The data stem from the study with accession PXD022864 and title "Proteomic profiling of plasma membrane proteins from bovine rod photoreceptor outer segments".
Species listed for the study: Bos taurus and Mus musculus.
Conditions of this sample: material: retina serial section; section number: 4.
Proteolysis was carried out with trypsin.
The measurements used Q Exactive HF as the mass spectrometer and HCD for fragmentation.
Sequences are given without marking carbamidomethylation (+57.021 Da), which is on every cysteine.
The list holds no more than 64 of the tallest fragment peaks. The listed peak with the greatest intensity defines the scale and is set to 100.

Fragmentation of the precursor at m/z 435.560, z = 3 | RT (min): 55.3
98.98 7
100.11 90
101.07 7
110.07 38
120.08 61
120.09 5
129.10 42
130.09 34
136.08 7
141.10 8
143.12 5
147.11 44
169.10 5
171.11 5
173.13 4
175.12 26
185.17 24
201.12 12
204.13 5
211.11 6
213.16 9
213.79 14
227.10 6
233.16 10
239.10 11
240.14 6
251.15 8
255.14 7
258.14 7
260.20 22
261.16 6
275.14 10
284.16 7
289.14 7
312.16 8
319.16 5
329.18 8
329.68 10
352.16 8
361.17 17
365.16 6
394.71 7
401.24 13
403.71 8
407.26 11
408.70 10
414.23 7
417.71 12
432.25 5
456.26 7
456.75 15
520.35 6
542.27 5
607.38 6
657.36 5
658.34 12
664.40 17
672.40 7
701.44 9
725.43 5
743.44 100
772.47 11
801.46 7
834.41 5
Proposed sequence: M[Oxidation]DLQHGSLFLK
How sure: almost certain, 99%
Other candidates: none in contention
Mods: oxidation on M1; Formula: C58H93N15O17S; Matched intensity: 40%; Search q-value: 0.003; Species: Mus musculus
Peak identities: y1 (147.11) | y2 (260.20) | y3 (407.26) | y3++ (204.13) | y4 (520.35) | y5 (607.38) | y6 (664.40) | y7 (801.46) | y7++ (401.24) | y1-H2O (129.10) | y1-NH3 (130.09) | y8-H2O++ (456.26) | y8-NH3++ (456.75) | b3-CH4SO (312.16) | b8-CH4SO (834.41) | parent-CH4SO+++ (414.23) | int(GSL-H2O) (240.14) | int(GSL) (258.14) | imm(Q) (101.07) | imm(H) (110.07) | imm(F) (120.08)